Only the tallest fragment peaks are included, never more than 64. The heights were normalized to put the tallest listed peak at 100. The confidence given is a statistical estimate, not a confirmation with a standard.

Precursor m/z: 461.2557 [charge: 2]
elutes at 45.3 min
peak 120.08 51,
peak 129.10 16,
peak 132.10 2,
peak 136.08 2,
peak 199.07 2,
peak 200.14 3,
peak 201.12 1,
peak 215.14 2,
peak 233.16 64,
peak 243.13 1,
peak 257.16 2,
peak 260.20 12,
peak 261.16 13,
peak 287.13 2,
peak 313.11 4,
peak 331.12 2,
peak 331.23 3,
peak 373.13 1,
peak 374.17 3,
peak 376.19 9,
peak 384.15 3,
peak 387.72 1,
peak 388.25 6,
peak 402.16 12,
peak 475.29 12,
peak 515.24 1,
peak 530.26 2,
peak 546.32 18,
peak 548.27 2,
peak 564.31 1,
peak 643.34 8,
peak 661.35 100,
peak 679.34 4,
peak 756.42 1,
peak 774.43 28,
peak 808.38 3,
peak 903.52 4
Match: FLDASGAKL
Conf.: 0.99
PTMs: none | Chemical formula: C42H68N10O13 | Intensity explained: 84% | Bonds covered: 8 of 8 | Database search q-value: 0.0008 | Protein match: eIF5-mimic protein 2 (BZW1, Q7L1Q6) | Protein positions: 53-61 | Taxon: Homo sapiens | Order not fixed by the main ion series: none
Peaks accounted for: {"immonium F": 120.08, "y1": 132.10, "internal AK": 200.14, "a2": 233.16, "internal GAK": 257.16, "y2": 260.20, "b2": 261.16, "internal ASGA": 287.13, "internal DASG": 331.12, "y3": 331.23, "b3": 376.19, "y8++": 387.72, "y4": 388.25, "y5": 475.29, "y6": 546.32, "y7-H2O": 643.34, "y7": 661.35, "y8-H2O": 756.42, "y8": 774.43}

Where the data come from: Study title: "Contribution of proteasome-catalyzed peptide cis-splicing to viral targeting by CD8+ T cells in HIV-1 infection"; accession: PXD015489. The sample is from Homo sapiens. Experimental condition: strain: C8166; material: T cell line cells; treatment: HIV-1 IIIB infection; extract: HLA class I-bound peptides (W6/32 immunoprecipitation). Keep in mind that nobody digested this sample with a protease before measuring it. Instrument = Orbitrap Fusion Lumos.